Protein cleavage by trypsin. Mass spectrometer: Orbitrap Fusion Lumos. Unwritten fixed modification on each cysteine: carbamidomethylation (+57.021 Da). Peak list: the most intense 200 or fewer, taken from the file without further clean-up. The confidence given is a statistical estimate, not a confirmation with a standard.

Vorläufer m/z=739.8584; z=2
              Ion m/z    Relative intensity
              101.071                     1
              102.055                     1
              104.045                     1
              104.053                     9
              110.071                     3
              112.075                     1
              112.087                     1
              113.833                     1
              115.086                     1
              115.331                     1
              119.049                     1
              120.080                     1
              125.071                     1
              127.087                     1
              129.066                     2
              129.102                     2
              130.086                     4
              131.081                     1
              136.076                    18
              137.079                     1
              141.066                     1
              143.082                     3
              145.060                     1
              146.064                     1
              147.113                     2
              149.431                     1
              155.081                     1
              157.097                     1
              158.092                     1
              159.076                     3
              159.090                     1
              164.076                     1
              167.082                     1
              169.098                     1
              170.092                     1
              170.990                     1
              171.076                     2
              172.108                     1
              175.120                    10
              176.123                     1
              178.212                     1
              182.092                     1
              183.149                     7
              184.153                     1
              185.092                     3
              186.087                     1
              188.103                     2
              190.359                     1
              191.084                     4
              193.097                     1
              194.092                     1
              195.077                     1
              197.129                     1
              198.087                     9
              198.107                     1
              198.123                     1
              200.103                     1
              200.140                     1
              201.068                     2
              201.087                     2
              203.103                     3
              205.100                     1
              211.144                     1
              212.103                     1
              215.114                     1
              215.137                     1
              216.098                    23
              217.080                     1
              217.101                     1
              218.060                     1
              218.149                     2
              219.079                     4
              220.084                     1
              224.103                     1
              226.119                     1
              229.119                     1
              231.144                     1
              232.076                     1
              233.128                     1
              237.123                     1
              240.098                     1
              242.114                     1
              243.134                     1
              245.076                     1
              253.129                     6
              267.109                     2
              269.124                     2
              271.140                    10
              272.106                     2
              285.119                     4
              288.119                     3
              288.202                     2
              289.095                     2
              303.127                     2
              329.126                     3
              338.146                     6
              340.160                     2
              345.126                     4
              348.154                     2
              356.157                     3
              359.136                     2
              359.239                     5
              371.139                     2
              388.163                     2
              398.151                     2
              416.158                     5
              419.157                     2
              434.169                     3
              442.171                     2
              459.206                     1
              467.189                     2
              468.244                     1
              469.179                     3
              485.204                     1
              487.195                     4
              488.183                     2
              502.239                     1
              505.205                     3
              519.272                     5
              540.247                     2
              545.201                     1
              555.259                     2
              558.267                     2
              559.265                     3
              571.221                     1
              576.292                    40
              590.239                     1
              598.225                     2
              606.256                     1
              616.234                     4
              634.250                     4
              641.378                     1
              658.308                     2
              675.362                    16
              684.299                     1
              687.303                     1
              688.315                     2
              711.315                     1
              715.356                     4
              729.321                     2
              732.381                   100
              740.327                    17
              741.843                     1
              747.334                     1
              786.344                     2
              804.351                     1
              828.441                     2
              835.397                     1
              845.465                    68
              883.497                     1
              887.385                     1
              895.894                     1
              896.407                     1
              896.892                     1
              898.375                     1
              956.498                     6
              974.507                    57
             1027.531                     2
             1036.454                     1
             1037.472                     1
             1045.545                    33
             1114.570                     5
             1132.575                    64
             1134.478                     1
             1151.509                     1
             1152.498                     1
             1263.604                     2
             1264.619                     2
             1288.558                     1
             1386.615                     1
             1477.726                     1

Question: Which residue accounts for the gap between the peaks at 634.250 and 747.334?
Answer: The residue matching the gap of 113.084 is leucine or isoleucine (L/I), residue mass 113.084.

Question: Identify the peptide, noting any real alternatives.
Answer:
1. AGSMSAELGVGCALR (confidence 0.99)

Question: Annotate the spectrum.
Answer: 101.071 = a2, 102.055 = imm. E, 104.053 = imm. M, 112.087 = imm. R-NH3, 129.066 = b2, 129.102 = int(GV-CO), 131.081 = int(SA-CO), 141.066 = int(SA-H2O), 145.060 = int(GS), 157.097 = int(GV), 158.092 = y1-NH3, 159.076 = int(SA), 175.120 = y1, 176.123 = y1+i, 188.103 = a3, 191.084 = int(SM-CO), 198.087 = b3-H2O, 201.068 = int(SM-H2O), 201.087 = int(AE), 215.137 = int(EL-CO), 216.098 = b3, 217.101 = b3+i, 218.060 = int(GC), 219.079 = int(SM), 220.084 = int(SM)+i, 232.076 = int(CA), 243.134 = int(EL), 288.119 = int(SAE), 288.202 = y2, 289.095 = int(GCA), 329.126 = b4-H2O, 359.239 = y3, 388.163 = int(VGCA), 416.158 = b5-H2O, 419.157 = int(MSAE), 434.169 = b5, 487.195 = b6-H2O, 502.239 = y4-NH3, 505.205 = b6, 519.272 = y4, 559.265 = y5-NH3, 576.292 = y5, 606.256 = a7, 616.234 = b7-H2O, 634.250 = b7, 675.362 = y6, 715.356 = y7-NH3, 729.321 = b8-H2O, 732.381 = y7, 747.334 = b8, 786.344 = b9-H2O, 804.351 = b9, 828.441 = y8-NH3, 845.465 = y8, 956.498 = y9-H2O, 974.507 = y9, 1027.531 = y10-H2O, 1045.545 = y10, 1114.570 = y11-H2O, 1132.575 = y11